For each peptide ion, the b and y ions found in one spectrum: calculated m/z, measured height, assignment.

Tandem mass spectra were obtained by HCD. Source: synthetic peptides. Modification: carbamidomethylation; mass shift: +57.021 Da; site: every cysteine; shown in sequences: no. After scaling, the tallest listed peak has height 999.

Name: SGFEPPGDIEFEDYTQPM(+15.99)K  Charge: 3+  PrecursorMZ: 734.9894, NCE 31
145.061 71 b2
147.113 395 y1
292.129 419 b3
294.148 143 y2
391.201 999 y3
421.172 306 b4
518.225 117 b5
519.260 184 y4
615.277 87 b6
620.307 124 y5
672.299 52 b7
783.371 184 y6
843.372 20 y14^2
891.898 99 y15^2
898.398 145 y7
900.410 225 b9
1027.440 46 y8
1029.452 161 b10
1174.509 36 y9
1176.521 75 b11
1303.551 25 y10
1420.590 51 b13
1685.736 40 y14

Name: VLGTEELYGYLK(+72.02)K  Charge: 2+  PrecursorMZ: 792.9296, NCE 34
147.113 592 y1
213.160 618 b2
270.181 214 b3
347.229 999 y2
371.229 143 b4
460.313 494 y3
623.376 176 y4
629.314 76 b6
680.398 779 y5
843.461 539 y6
956.545 336 y7
1085.588 298 y8
1214.630 200 y9
1315.678 95 y10

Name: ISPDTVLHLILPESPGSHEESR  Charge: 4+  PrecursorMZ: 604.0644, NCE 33
175.119 154 y1
201.123 367 b2
262.151 203 y2
329.149 90 y9^3
329.151 90 y5^2
372.667 48 y6^2
391.194 60 y3
401.178 45 y7^2
404.514 157 y11^3
413.203 92 b4
432.235 60 b8^2
442.209 24 y12^3
449.704 674 y8^2
488.777 37 b9^2
493.220 428 y9^2
520.236 100 y4
557.742 38 y10^2
563.285 83 y15^3
606.268 999 y11^2
613.319 20 b6
657.295 103 y5
662.810 216 y12^2
667.685 29 y18^3
706.027 74 y19^3
719.352 37 y13^2
738.378 90 y20^3
744.327 63 y6
758.424 26 b14^2
775.894 25 y14^2
801.349 210 y7
844.424 79 y15^2
863.462 82 b8
898.401 696 y8
976.546 158 b9
985.433 296 y9
1089.630 74 b10
1114.476 125 y10
1211.529 544 y11
1324.613 87 y12
1437.697 35 y13
1550.781 20 y14

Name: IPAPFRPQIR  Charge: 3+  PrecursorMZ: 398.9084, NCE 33
175.119 534 y1
211.144 137 b2
257.161 101 y4^2
288.203 60 y2
408.746 112 y6^2
457.272 999 y7^2
492.791 534 y8^2
513.314 196 y4
541.317 606 y9^2

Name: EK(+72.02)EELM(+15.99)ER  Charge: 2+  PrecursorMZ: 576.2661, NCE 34
175.119 745 y1
304.162 221 y2
330.166 200 b2
451.197 321 y3
511.745 85 y7^2
564.281 402 y4
693.324 526 y5
822.366 999 y6

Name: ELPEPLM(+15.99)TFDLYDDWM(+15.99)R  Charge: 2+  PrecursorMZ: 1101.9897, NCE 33
175.119 636 y1
243.134 478 b2
322.154 215 y2
340.187 306 b3
508.234 584 y3
623.261 558 y4
738.288 444 y5
867.879 999 y13^2
901.351 720 y6
980.926 274 y15^2
1014.435 681 y7
1129.462 621 y8
1276.530 615 y9
1377.578 760 y10
1524.613 321 y11
1734.750 224 y13

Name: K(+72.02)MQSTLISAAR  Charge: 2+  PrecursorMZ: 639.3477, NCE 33
175.119 221 y1
246.156 38 y2
317.193 54 y3
332.164 272 b2
404.225 266 y4
460.222 166 b3
517.309 189 y5
630.393 155 y6
731.441 250 y7
818.473 622 y8
946.532 999 y9
1077.572 490 y10

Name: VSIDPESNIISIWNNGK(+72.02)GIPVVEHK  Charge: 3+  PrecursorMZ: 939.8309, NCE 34
147.113 33 y1
187.108 294 b2
284.172 236 y2
300.192 18 b3
354.706 17 y6^2
413.214 118 y3
415.219 123 b4
512.283 135 y4
611.351 23 y5
641.314 20 b6
708.404 999 y6
821.488 43 y7
842.389 30 b8
878.509 340 y8
955.473 60 b9
1068.557 28 b10
1078.625 81 y9
1135.647 126 y10
1155.589 23 b11
1202.137 31 y21^2
1203.139 71 b22^2
1249.690 101 y11
1363.733 126 y12
1549.812 174 y13
1662.896 33 y14
1749.928 103 y15
1863.012 43 y16

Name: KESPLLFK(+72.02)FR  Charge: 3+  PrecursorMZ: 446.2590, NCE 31
161.597 3 y2^2
173.092 2 b3^2
175.119 168 y1
221.618 12 b4^2
258.145 58 b2
261.655 30 y3^2
278.160 6 b5^2
322.187 325 y2
334.703 1 b6^2
335.190 181 y4^2
345.177 135 b3
391.732 20 y5^2
442.230 204 b4
508.295 7 b8^2
522.303 540 y3
540.316 9 y8^2
555.314 521 b5
581.829 5 b9^2
668.398 209 b6
669.372 999 y4
782.456 254 y5
815.466 26 b7
895.540 8 y6
992.593 1 y7
1015.582 2 b8

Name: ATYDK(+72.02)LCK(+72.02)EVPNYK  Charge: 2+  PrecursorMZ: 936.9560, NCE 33
147.113 84 y1
173.092 50 b2
310.176 154 y2
424.219 78 y3
451.182 41 b4
521.272 999 y4
620.340 119 y5
651.298 41 b5
749.383 71 y6
949.499 84 y7